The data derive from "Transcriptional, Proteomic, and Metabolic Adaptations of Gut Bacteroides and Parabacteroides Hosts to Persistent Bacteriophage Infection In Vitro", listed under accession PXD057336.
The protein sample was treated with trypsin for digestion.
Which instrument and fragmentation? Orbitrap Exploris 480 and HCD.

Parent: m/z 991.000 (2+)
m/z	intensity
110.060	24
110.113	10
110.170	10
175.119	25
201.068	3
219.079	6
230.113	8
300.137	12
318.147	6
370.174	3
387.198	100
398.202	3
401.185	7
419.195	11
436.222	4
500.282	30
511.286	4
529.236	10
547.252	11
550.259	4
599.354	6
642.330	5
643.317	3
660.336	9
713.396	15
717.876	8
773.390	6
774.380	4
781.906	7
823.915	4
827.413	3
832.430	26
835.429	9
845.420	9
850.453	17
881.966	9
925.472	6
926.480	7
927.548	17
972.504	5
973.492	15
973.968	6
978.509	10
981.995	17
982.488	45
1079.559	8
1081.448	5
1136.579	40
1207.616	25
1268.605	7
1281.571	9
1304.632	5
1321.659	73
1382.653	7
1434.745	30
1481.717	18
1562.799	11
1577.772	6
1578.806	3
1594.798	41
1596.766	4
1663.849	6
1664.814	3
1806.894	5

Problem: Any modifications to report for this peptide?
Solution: Nope.

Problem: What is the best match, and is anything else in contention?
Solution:
#1 MSVTQINAGTQHNVIPDR | 99%

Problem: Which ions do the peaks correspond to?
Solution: y1+ 175.119 | b2-H2O+ 201.068 | b2+ 219.079 | internal-TQ 230.113 | b3-H2O+ 300.137 | b3+ 318.147 | y3-NH3+ 370.174 | y3+ 387.198 | b4-H2O+ 401.185 | b4+ 419.195 | y4+ 500.282 | b5+ 547.252 | y5+ 599.354 | b6-H2O+ 642.330 | b6-NH3+ 643.317 | b6+ 660.336 | y6+ 713.396 | y13++ 717.876 | y14-NH3++ 773.390 | b7+ 774.380 | y14++ 781.906 | y15-NH3++ 823.915 | b8-H2O+ 827.413 | y15++ 832.430 | b8+ 845.420 | y7+ 850.453 | y16++ 881.966 | y17++ 925.472 | y8+ 978.509 | parent-H2O++ 981.995 | parent-NH3++ 982.488 | y9+ 1079.559 | y10+ 1136.579 | y11+ 1207.616 | b12+ 1268.605 | y12-NH3+ 1304.632 | y12+ 1321.659 | b13+ 1382.653 | y13+ 1434.745 | b14+ 1481.717 | y14+ 1562.799 | b15-NH3+ 1577.772 | b15+ 1594.798 | y15+ 1663.849